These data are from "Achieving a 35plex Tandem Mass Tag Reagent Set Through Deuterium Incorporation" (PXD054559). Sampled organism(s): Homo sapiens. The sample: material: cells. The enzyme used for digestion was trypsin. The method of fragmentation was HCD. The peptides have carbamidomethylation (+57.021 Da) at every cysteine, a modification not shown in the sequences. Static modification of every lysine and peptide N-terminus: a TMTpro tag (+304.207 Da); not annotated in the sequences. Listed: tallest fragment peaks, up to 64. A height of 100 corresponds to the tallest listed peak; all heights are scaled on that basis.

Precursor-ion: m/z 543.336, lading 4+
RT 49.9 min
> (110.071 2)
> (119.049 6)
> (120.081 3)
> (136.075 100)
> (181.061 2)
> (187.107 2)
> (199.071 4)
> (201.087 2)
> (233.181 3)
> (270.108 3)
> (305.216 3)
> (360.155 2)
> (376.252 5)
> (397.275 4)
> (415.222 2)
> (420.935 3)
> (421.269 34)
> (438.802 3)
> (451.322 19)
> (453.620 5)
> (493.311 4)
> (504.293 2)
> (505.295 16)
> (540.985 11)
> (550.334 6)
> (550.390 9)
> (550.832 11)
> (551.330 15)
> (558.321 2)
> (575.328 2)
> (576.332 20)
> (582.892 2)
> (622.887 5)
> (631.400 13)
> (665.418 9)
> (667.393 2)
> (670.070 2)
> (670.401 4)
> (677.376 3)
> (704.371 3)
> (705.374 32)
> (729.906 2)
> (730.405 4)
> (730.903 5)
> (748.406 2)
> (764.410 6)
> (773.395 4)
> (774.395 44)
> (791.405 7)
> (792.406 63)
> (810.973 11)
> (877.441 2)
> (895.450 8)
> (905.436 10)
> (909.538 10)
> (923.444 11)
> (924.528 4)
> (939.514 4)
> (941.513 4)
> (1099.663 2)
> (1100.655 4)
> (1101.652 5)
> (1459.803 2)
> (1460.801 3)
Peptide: KRPVGDPFDVK (0.95)
Modifications: only the fixed ones; Matched intensity: 23%; Backbone bonds with an ion: 5 of 10; Protein: Retinaldehyde dehydrogenase 3 (ALDH1A3, P47895); Organism: Homo sapiens; Neutral mass: 2169.315 Da
Assignments: 421.269 -> b6^3 | 451.322 -> y1 | 631.400 -> b6^2 | 540.985 -> b9^3 | 810.973 -> b9^2 | 909.538 -> y5 | 550.390 -> y2 | 665.418 -> y3 | 453.620 -> b7^3 | 622.887 -> b6-NH3^2 | 120.081 -> F immonium | 270.108 -> int(GDP) | 305.216 -> whole tag | 438.802 -> b2-NH3^2 | 360.155 -> int(DPF)